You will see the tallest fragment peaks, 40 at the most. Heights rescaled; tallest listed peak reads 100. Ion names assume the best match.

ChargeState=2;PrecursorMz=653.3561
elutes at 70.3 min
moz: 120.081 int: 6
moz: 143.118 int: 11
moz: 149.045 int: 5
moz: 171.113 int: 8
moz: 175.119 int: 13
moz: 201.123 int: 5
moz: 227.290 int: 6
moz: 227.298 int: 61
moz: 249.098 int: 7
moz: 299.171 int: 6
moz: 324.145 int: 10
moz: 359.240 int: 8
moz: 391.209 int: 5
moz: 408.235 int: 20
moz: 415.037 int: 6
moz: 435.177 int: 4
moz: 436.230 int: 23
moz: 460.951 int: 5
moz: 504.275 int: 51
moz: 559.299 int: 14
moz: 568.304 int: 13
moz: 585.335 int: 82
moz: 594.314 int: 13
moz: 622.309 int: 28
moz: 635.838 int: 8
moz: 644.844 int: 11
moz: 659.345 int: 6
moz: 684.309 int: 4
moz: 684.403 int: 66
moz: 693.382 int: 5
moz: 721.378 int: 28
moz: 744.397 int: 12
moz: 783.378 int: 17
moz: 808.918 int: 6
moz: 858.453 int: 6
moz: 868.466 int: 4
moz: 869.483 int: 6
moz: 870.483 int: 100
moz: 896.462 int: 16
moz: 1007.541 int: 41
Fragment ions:
* 143.118 = a2+
* 171.113 = b2+
* 175.119 = y1+
* 299.171 = b3+
* 324.145 = int(HW)
* 359.240 = y3+
* 408.235 = a4+
* 436.230 = b4+
* 504.275 = y8++
* 559.299 = y9-H2O++
* 568.304 = y9++
* 585.335 = y5+
* 594.314 = a5+
* 622.309 = b5+
* 644.844 = precursor-NH3++
* 684.403 = y6+
* 693.382 = a6+
* 721.378 = b6+
* 870.483 = y7+
* 1007.541 = y8+
Peptide call: GLQHWVPELAR - almost certain, 99%
Chemical formula: C60H92N18O15 | Calculated monoisotopic mass: 1304.6990 Da | Precursor mass error: -1.0 ppm | Matched intensity: 74% | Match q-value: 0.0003 | Source protein: Lactadherin (MFGE8, Q08431) | Residues: 97-107 | Measured neutral mass: 1304.698 Da | Peptide ends: one end was not made by the enzyme

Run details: Sample source (organism): Homo sapiens. Carotid endarterectomy specimens from symptomatic and asymptomatic patients were dissected into the maximally diseased plaque zone and adjacent marginal zones. Extracellular vesicles were isolated from each region and profiled by label-free proteomics alongside a subset of intact tissues. The aim is to see how the plaque vesicle proteome differs by symptom status and tissue region. Proteins were cut into peptides with trypsin. Acquisition details: instrument Orbitrap Exploris 480, fragmentation HCD.